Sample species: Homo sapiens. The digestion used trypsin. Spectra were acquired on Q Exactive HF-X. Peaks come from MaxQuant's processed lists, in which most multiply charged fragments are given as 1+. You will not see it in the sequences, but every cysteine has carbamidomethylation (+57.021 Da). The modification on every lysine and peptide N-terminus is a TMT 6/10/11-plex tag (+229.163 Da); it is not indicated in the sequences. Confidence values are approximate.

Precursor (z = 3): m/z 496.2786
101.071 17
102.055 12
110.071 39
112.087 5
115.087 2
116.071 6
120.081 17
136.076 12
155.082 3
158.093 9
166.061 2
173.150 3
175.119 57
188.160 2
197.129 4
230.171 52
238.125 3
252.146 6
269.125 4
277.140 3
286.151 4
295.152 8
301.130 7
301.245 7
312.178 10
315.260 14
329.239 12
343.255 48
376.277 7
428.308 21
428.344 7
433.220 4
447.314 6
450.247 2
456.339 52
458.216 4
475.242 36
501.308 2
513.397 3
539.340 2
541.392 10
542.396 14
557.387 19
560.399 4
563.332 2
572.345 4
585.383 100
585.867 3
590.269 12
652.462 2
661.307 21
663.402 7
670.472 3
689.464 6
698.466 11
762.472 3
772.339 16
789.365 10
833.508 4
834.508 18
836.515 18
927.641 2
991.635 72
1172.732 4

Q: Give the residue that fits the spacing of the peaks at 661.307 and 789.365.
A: The residue matching the gap of 128.058 is glutamine (Q), residue mass 128.059.

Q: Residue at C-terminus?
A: Residue: arginine (R).

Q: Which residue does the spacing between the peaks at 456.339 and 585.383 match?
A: The step is 129.044; glutamate (E) has residue mass 129.043 and matches it.

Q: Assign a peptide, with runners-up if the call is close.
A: LLEIQADYHR
Certainty: very high

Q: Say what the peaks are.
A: 101.07 imm Q; 102.06 imm E; 110.07 imm H; 112.09 imm R-NH3; 136.08 imm Y; 158.09 y1-NH3; 175.12 y1; 230.17 intact tag; 238.13 y3^2; 295.15 y2-NH3; 301.13 internal YH; 312.18 y2; 315.26 a1; 343.26 b1; 428.34 a2; 456.34 b2; 458.22 y3-NH3; 475.24 y3; 557.39 a3; 585.38 b3; 590.27 y4; 661.31 y5; 670.47 a4; 698.47 b4; 772.34 y6-NH3; 789.37 y6

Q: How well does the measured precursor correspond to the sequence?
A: The error is -0.2 ppm relative to the theoretical m/z of 496.2787.

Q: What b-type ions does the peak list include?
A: b1, b2, b3 and b4.

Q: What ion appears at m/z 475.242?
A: m/z 475.242 is y3: the last 3 residues (YHR), charge 1+.